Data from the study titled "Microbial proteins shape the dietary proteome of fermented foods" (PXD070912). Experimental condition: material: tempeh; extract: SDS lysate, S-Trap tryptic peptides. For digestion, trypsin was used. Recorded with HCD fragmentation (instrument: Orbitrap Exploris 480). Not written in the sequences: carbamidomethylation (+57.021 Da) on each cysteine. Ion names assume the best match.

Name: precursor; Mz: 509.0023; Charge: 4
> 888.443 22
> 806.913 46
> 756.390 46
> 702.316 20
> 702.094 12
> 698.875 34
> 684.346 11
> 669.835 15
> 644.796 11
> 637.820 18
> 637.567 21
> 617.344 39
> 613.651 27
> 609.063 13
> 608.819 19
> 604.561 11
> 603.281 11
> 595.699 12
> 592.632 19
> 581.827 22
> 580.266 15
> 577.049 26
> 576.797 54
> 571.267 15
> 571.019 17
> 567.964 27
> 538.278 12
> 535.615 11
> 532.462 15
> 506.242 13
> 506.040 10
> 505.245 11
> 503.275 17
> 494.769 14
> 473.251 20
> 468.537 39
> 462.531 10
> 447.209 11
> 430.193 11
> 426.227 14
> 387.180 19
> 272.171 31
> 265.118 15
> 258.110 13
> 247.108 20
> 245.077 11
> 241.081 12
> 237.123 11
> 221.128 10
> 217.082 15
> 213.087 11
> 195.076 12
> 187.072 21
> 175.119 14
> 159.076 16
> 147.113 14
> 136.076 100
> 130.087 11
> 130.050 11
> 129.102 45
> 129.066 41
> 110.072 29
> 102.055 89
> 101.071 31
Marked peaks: 101.071 (a2); 102.055 (E immonium); 129.066 (b2); 129.102 (y1-H2O); 130.087 (y1-NH3); 136.076 (Y immonium); 147.113 (y1); 258.110 (b3); 538.278 (y14^3); 581.827 (y10^2); 592.632 (y15^3); 617.344 (y11^2); 698.875 (y12^2); 756.390 (y13^2); 806.913 (y14^2); 888.443 (y15^2)
Top candidate: AGEYTDYASQKAKETKDK
Chance of being right: 0.90
Formula: C87H137N23O33 | Error: +2.5 ppm | Bonds covered: 8 of 17 | Precursor neutral mass: 2031.980 Da